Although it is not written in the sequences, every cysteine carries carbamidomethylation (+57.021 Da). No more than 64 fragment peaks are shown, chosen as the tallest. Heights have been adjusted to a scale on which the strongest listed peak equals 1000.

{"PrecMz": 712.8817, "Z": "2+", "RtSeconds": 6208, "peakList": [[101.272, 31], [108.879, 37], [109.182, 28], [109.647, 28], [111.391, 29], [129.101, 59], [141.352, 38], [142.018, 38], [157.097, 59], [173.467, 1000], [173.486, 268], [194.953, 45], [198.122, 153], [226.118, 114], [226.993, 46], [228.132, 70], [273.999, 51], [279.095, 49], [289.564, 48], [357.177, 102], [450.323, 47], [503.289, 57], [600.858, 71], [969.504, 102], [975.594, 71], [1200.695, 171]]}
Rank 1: (carb)-LAEVYGNIFSLR (prob. 40%)
Annotation: 357.177: b3, 969.504: y8, 228.132: b2, 129.101: a1, 157.097: b1

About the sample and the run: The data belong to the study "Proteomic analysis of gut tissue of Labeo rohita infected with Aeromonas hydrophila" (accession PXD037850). The biological source of the sample is Labeo rohita. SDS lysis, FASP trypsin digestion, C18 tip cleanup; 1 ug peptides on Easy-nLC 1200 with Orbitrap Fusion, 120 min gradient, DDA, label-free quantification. Sample conditions: material: intestine tissue; treatment: vehicle (PBS injection); time: 48 hours post infection. The protease used was trypsin. How were the spectra acquired? On Orbitrap Fusion, using HCD.